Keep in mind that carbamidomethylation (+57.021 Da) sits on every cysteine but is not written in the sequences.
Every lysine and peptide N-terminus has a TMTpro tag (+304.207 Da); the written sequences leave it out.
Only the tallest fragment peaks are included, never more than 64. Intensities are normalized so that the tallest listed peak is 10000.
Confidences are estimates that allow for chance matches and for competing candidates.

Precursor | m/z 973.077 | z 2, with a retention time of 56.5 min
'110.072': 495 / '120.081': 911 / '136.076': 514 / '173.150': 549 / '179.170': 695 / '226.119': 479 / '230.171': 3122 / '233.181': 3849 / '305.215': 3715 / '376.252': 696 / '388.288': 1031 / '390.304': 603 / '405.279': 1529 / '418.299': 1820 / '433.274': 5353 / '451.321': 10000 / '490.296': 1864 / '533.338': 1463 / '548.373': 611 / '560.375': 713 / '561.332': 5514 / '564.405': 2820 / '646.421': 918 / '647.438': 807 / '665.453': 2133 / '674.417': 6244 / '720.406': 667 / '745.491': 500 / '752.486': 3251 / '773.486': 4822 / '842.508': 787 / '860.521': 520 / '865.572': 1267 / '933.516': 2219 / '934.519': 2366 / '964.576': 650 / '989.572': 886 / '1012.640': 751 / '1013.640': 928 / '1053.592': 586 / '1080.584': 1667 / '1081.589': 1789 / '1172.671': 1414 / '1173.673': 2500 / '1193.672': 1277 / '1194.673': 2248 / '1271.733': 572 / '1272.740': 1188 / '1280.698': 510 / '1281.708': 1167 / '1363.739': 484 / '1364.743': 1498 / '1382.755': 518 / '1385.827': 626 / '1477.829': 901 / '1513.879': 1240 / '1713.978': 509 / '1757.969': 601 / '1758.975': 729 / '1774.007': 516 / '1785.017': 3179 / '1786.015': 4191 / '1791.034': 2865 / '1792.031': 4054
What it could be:
1. QGALVCFLSTIK: 99%
Modifications: only the fixed ones
Monoisotopic mass: 1944.1364 Da
Backbone bonds with an ion: 11 of 11
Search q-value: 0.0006
Observed mass: 1944.139 Da
Residues the ladder does not order: none
Marked peaks:
451.321 y1
674.417 b4
561.332 b3
433.274 b1
773.486 b5
305.215 whole tag
752.486 y4
564.405 y2
934.519 b6 isotope
933.516 b6
665.453 y3
490.296 b2
1081.589 b7 isotope
1080.584 b7
405.279 a1
533.338 a3
1172.671 y7
1193.672 b8
865.572 y5
1013.640 y6 isotope
646.421 a4
120.081 Imm-F
647.438 y3-H2O
1012.640 y6
1271.733 y8
1280.698 b9
745.491 a5
1363.739 b10-H2O

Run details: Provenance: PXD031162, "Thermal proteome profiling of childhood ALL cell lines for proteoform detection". Sample organism: Homo sapiens. Experimental condition: material: cells; health: childhood B cell precursor acute lymphoblastic leukemia; extract: soluble protein after heat treatment; fraction: 56. The sample was digested using trypsin. Spectra were recorded on Q Exactive HF using HCD fragmentation.